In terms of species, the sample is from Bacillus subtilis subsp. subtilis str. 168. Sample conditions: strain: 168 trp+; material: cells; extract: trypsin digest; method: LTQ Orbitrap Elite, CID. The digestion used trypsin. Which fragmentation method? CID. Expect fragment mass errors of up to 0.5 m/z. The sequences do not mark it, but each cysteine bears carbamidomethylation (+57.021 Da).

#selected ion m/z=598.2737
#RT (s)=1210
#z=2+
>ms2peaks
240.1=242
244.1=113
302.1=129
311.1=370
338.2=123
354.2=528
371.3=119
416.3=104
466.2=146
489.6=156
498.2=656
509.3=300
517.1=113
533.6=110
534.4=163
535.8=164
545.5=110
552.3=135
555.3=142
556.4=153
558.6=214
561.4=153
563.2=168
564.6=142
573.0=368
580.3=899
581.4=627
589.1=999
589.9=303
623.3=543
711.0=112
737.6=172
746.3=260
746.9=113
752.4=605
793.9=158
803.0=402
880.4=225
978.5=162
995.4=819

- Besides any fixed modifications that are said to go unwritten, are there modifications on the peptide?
  No modification to report.

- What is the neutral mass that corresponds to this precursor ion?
  1194.533 Da, obtained as 2 × (m/z − 1.00728).

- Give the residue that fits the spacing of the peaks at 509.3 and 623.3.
  The separation is 114.0, consistent with asparagine (N) at residue mass 114.0.

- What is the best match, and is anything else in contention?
  SIDQENGNYR (prob. 0.99)

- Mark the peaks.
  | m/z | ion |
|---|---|
| 338.2 | y2+ |
| 509.3 | y4+ |
| 623.3 | y5+ |
| 752.4 | y6+ |
| 880.4 | y7+ |
| 995.4 | y8+ |
| 498.2 | y8++ |
| 555.3 | b5-H2O+ |
| 416.3 | a4+ |
| 589.1 | precursor-H2O++ |

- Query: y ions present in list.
  y2, y4, y5, y6, y7 and y8.

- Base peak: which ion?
  The peak at m/z 589.1 is precursor-H2O++: the whole peptide after loss of water.

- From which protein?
  Immunity protein WapI (wapI, Q07836), residues 83 to 92.